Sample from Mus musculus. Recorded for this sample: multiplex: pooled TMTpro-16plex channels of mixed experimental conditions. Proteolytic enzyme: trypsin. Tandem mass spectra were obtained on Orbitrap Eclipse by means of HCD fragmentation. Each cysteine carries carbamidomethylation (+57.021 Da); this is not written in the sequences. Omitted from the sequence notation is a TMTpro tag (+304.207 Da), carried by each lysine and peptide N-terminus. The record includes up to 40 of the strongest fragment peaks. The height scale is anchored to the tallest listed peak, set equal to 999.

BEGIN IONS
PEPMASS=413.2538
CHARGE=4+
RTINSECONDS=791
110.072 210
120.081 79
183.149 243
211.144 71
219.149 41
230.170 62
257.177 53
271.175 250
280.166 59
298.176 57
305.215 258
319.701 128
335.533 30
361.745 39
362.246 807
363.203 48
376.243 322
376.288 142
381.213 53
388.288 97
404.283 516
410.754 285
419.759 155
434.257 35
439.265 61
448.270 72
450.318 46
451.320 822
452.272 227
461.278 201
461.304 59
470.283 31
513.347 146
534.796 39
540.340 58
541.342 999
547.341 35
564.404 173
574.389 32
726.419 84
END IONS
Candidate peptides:
* VHPISTM(ox)IK (confidence 99%)
Modifications: oxidation on M7 | Chemical formula: C62[13C]14H130N14[15N]4O19S | Calculated mass: 1648.9831 Da | Precursor error: +1.8 ppm | Backbone bonds with an ion: 8 of 8 | From protein: L-lactate dehydrogenase A chain (Ldha, P06151) | Protein positions: 270-278 | Protein's organism: Mus musculus | Precursor neutral mass: 1648.986 Da
Identified fragments: 110.072 -> Imm-H, 183.149 -> int. PI-CO, 211.144 -> int. PI, 271.175 -> b2 2+, 280.166 -> int. PIS-H2O, 298.176 -> int. PIS, 305.215 -> intact tag, 319.701 -> b3 2+, 376.243 -> b4 2+, 376.288 -> a1, 404.283 -> b1, 410.754 -> b5-H2O 2+, 419.759 -> b5 2+, 451.320 -> y1, 461.278 -> b6-H2O 2+, 470.283 -> b6 2+, 513.347 -> a2, 534.796 -> b7-H2O 2+, 541.342 -> b2, 564.404 -> y2